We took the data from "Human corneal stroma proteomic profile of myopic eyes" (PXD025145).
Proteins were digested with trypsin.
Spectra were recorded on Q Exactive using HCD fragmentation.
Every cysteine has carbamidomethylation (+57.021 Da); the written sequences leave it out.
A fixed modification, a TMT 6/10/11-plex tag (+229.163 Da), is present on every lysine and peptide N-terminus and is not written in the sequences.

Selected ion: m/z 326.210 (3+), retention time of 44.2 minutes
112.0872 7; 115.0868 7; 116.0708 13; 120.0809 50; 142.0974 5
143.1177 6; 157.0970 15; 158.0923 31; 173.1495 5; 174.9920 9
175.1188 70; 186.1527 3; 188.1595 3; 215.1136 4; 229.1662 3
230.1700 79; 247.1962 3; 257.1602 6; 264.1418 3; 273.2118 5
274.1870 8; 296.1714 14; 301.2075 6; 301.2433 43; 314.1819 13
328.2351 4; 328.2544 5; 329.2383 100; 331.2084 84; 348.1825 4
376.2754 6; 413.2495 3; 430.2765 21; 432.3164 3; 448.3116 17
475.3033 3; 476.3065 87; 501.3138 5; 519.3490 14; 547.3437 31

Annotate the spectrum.
immonium R-NH3	112.0872
immonium F	120.0809
int. VG	157.0970
y1-NH3	158.0923
y1	175.1188
whole tag	230.1700
y2-NH3	257.1602
y2	274.1870
a1	301.2433
y3-NH3	314.1819
b1	329.2383
y3	331.2084
y4-NH3	413.2495
y4	430.2765
a2	448.3116
b2	476.3065
y5	501.3138
a3	519.3490
b3	547.3437

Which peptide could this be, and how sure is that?
VFAVGVR
How sure: almost certain